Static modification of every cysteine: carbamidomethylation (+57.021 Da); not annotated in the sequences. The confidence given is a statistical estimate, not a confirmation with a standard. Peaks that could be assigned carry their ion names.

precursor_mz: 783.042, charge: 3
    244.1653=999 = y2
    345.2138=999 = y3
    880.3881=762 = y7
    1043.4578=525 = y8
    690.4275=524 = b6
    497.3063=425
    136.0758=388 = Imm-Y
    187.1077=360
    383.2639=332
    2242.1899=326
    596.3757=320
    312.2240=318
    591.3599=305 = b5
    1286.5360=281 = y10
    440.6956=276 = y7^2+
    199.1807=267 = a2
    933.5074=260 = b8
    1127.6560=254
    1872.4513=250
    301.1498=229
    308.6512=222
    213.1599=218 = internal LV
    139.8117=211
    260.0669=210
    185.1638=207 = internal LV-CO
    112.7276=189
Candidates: {"ILNHLVENQNEYCM(ox)EVTPK": "good, 90%"}
Modified residues: oxidation on M14
Formula: C100H159N27O34S2
Calculated mass: 2346.0984 Da
Share of listed intensity explained: 62%
Bonds covered: 8 of 18
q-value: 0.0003
Observed mass: 2346.104 Da
Order not shown by the fragments: I1-L5, E7-N8, N10-E11, C13-V16, P18-K19

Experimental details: The sample originates from Physcomitrium patens. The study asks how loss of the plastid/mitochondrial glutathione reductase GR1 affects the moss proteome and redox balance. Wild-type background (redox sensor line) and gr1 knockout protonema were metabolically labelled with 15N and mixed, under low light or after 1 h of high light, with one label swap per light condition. Enzyme used for proteolysis: trypsin. Mass spectrometer Q Exactive, fragmentation HCD.